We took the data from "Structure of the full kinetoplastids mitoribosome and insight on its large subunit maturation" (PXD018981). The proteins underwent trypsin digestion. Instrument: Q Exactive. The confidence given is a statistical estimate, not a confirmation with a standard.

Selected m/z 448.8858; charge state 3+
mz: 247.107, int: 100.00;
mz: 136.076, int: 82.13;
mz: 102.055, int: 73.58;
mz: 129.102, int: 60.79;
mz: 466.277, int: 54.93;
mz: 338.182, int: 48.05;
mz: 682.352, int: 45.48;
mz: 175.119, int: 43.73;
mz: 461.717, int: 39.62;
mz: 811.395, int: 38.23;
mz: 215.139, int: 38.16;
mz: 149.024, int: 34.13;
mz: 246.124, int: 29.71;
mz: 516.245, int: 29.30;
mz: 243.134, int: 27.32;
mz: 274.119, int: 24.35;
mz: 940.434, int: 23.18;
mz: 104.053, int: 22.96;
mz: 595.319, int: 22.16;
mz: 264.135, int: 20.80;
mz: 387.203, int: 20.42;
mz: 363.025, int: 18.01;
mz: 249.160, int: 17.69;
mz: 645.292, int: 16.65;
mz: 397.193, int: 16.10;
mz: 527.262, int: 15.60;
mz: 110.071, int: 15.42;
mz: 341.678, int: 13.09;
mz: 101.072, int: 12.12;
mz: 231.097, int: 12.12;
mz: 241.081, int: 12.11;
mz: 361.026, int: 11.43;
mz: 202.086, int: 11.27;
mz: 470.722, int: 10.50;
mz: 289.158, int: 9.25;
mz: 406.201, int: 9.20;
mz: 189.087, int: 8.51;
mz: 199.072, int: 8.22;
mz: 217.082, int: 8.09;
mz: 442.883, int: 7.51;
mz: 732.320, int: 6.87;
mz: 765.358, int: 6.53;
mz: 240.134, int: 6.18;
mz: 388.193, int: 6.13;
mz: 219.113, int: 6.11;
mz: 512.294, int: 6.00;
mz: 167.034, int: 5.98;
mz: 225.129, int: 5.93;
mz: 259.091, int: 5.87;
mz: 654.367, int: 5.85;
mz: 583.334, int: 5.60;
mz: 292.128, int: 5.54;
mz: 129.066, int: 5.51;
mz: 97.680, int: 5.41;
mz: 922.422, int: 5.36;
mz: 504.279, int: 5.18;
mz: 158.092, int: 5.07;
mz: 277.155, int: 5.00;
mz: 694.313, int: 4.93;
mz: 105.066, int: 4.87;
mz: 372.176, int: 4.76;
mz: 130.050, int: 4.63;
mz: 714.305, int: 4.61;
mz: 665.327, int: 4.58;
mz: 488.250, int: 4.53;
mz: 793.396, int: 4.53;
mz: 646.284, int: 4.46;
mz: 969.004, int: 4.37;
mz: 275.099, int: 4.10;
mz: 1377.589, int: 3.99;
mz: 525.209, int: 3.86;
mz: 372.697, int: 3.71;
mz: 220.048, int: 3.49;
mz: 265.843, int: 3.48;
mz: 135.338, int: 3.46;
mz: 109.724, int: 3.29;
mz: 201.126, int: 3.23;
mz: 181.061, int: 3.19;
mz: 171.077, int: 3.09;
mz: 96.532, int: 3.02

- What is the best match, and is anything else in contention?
  #1 QYLEESEKYR - 99%

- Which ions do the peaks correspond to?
  y1 = 175.119 | y2 = 338.182 | y3 = 466.277 | y4 = 595.319 | y5 = 682.352 | y5(2+) = 341.678 | y6 = 811.395 | y6(2+) = 406.201 | y7 = 940.434 | y7(2+) = 470.722 | y8(2+) = 527.262 | b2 = 292.128 | y1-NH3 = 158.092 | y3-NH3(2+) = 225.129 | y4-H2O(2+) = 289.158 | y5-NH3 = 665.327 | y6-H2O(2+) = 397.193 | y7-H2O = 922.422 | y7-H2O(2+) = 461.717 | b2-H2O = 274.119 | b3-H2O = 387.203 | b4-H2O = 516.245 | b5-H2O = 645.292 | b6-H2O = 732.320 | a1 = 101.072 | a2 = 264.135 | parent-H2O(3+) = 442.883 | int. ES-CO = 189.087 | int. ES-H2O = 199.072 | int. LE-CO = 215.139 | int. ES = 217.082 | int. EE-CO = 231.097 | int. EE-H2O = 241.081 | int. LE = 243.134 | int. YL-CO = 249.160 | int. EE = 259.091 | int. YL = 277.155 | int. LEE = 372.176 | imm(E) = 102.055 | imm(Y) = 136.076

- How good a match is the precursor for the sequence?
  Compared with the calculated m/z (448.8859), the error amounts to -0.1 ppm.

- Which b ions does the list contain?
  b2.